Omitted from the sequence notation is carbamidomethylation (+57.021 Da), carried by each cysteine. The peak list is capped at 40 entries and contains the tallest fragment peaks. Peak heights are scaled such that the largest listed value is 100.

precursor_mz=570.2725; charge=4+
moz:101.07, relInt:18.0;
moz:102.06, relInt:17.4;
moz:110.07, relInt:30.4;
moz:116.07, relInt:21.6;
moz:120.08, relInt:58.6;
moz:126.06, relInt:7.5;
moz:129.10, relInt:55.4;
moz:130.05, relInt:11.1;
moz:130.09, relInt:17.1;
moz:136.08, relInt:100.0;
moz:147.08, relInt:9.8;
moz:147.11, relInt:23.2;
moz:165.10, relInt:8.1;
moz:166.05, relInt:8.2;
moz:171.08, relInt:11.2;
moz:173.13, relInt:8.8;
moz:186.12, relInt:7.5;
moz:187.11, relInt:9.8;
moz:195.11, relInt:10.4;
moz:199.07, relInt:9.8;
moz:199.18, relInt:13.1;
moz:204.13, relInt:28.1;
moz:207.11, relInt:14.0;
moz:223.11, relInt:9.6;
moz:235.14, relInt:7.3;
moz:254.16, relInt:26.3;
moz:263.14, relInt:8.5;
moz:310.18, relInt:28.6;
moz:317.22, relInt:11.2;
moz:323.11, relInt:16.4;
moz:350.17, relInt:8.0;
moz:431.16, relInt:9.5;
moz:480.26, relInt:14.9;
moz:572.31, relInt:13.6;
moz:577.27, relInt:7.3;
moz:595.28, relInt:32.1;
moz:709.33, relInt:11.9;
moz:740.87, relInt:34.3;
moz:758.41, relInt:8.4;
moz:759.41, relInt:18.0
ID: RPPEDNQSFQYDHEAFLGK (0.90)
Mods: none | Formula: C101H144N28O33 | Monoisotopic mass: 2277.0451 Da | Error: +6.9 ppm | Share of listed intensity explained: 63% | Bond coverage: 7 of 18 | Protein match: Reticulocalbin-1 (RCN1, Q15293) | Residues: 48-66 | Organism: Homo sapiens | Precursor neutral mass: 2277.061 Da
Marked peaks:
imm(Q)	101.07
imm(E)	102.06
imm(H)	110.07
imm(F)	120.08
y1-H2O	129.10
y1-NH3	130.09
imm(Y)	136.08
y1	147.11
y2-H2O	186.12
y2-NH3	187.11
int PP	195.11
y2	204.13
b2	254.16
y3	317.22
b4	480.26
b5-H2O	577.27
b5	595.28
b6	709.33

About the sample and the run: Origin (species): Homo sapiens. HLA-DQ was affinity purified with anti-DQ antibody SPV-L3, and peptides were acid eluted and desalted on C18 tips. Analysis used nano-LC on a PepMap C18 15 cm column with a 45 min gradient, Q Exactive data-dependent MS/MS, and MaxQuant label-free quantification. Experimental condition: strain: EBV-transformed B-lymphoblastoid cell line; material: cells; medium: RPMI with 10% fetal calf serum; extract: HLA-DQ bound peptides, anti-DQ affinity purification and acid elution; method: nano-LC C18, Q Exactive data-dependent acquisition, positive mode. Tandem mass spectra were obtained by HCD.